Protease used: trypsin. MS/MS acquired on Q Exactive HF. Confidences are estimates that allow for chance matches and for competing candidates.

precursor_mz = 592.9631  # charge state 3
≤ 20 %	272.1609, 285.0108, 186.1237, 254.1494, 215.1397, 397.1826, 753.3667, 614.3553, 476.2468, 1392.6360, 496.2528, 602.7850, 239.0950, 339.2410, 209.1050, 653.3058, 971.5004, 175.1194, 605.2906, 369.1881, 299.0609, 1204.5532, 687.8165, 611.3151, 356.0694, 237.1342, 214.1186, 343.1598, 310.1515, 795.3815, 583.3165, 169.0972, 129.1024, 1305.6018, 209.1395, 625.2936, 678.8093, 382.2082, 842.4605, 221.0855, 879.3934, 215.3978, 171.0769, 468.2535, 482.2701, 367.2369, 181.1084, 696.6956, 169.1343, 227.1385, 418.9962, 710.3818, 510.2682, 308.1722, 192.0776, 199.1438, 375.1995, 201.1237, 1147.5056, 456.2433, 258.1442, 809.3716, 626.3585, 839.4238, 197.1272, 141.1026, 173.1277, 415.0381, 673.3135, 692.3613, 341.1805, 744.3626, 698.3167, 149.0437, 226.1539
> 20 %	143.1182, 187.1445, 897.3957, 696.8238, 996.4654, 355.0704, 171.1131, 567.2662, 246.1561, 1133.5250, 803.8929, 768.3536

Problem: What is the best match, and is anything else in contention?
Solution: GITISTAHVEYETEAR - very high

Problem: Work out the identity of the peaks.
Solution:
m/z 175.1194: y1
m/z 246.1561: y2
m/z 375.1995: y3
m/z 476.2468: y4
m/z 605.2906: y5
m/z 768.3536: y6
m/z 897.3957: y7
m/z 996.4654: y8
m/z 1133.5250: y9
m/z 567.2662: y9^2
m/z 1204.5532: y10
m/z 602.7850: y10^2
m/z 1305.6018: y11
m/z 653.3058: y11^2
m/z 1392.6360: y12
m/z 696.8238: y12^2
m/z 753.3667: y13^2
m/z 803.8929: y14^2
m/z 171.1131: b2
m/z 272.1609: b3
m/z 879.3934: y7-H2O
m/z 687.8165: y12-H2O^2
m/z 744.3626: y13-H2O^2
m/z 795.3815: y14-NH3^2
m/z 254.1494: b3-H2O
m/z 367.2369: b4-H2O
m/z 382.2082: b8-H2O^2
m/z 143.1182: a2
m/z 173.1277: internal-IS-CO
m/z 181.1084: internal-AH-CO
m/z 187.1445: internal-IT-CO
m/z 197.1272: internal-IT-H2O
m/z 201.1237: internal-IS
m/z 209.1050: internal-AH
m/z 209.1395: internal-HV-CO
m/z 215.1397: internal-IT
m/z 237.1342: internal-HV
m/z 308.1722: internal-AHV
m/z 310.1515: internal-TAH
m/z 397.1826: internal-STAH

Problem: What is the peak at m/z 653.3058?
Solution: Ion: y11^2. m/z: 653.3058. Corresponds to the last 11 residues (TAHVEYETEAR), charge 2+.

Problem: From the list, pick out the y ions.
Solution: y1, y2, y3, y4, y5, y6, y7, y8, y9, y10, y11, y12, y13 and y14.

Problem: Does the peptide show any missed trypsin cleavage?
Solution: There are none.

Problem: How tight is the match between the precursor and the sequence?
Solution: Theory gives m/z 592.9636; the error is then -0.9 ppm.